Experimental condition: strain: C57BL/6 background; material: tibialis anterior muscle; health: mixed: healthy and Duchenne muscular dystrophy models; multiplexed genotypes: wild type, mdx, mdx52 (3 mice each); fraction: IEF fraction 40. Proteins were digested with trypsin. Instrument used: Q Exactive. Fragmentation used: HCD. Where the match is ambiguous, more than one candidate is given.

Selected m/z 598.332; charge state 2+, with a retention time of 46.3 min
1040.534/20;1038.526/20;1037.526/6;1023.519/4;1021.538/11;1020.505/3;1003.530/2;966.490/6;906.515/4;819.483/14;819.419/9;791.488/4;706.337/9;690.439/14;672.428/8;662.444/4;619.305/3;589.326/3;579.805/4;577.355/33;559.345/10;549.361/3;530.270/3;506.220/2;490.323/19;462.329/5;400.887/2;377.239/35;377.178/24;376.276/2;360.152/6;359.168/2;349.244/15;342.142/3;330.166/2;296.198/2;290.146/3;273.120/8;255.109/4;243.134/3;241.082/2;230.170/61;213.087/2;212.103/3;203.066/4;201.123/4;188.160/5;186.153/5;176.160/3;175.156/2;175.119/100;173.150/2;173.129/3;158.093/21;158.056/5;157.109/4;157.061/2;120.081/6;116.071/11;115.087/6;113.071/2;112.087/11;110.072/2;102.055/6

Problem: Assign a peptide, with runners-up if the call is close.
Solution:
* (+229.16)-FLSLESDR | 99%

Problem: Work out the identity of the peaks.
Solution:
  175.119 y1
  230.170 intact tag
  377.239 b1
  577.355 b3
  377.178 y3
  158.093 y1-NH3
  490.323 b2
  349.244 a1
  819.483 b5
  690.439 b4
  112.087 imm. R-NH3
  1021.538 b7
  559.345 b3-H2O
  819.419 y7
  706.337 y6
  672.428 b4-H2O
  273.120 y2-NH3
  360.152 y3-NH3
  102.055 imm. E
  120.081 imm. F
  462.329 a2
  662.444 a4
  157.109 y1-H2O
  201.123 int. LS
  203.066 int. SD
  791.488 a5
  906.515 b6
  549.361 a3
  243.134 int. LE
  589.326 p-H2O^2
  173.129 int. LS-CO
  619.305 y5
  290.146 y2
  506.220 y4
  330.166 int. SLE
  359.168 y3-H2O
  1003.530 b7-H2O

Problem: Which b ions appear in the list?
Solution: b1, b2, b3, b4, b5, b6 and b7.

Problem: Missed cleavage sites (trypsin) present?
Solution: None present.

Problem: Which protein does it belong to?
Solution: Isoform 2 of Inhibitor of nuclear factor kappa-B kinase-interacting protein (Ikbip, Q9DBZ1-2), residues 257 to 264.

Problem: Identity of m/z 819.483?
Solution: That's b5 at m/z 819.483, in other words the first 5 residues (FLSLE), charge 1+.